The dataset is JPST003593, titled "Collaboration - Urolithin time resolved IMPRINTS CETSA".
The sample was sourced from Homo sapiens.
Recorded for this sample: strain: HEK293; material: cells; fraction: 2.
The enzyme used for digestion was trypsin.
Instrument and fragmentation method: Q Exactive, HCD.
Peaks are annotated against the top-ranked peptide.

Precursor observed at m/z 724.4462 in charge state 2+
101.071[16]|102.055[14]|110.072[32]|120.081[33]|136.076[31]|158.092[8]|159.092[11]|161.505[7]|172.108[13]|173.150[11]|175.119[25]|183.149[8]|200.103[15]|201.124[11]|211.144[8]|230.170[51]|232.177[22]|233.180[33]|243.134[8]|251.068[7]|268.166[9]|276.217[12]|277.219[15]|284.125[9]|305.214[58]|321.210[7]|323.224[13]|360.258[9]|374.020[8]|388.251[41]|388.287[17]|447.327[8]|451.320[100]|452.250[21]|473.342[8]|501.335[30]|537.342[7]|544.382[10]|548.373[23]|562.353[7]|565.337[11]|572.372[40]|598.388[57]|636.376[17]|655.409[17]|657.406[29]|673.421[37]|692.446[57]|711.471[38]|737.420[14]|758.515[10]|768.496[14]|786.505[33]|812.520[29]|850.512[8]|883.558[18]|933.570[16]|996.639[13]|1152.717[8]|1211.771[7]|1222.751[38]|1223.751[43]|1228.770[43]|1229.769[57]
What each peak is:
451.32 y1
598.39 y2
711.47 y3
812.52 y4
883.56 y5
996.64 y6
452.25 b1
565.34 b2
636.38 b3
737.42 b4
501.34 b2-CH4SO
572.37 b3-CH4SO
673.42 b4-CH4SO
786.51 b5-CH4SO
933.57 b6-CH4SO
537.34 a2
692.45 prec-CH4SO^2+
120.08 immonium F
305.21 cleaved tag
Interpretation: (+304.21)-M(+15.99)LATLFK(+304.21) 0.99
Matched intensity: 44%
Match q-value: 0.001
Protein match: COP9 signalosome complex subunit 4 (COPS4, Q9BT78)
Taxon: Homo sapiens
Precursor neutral mass: 1446.878 Da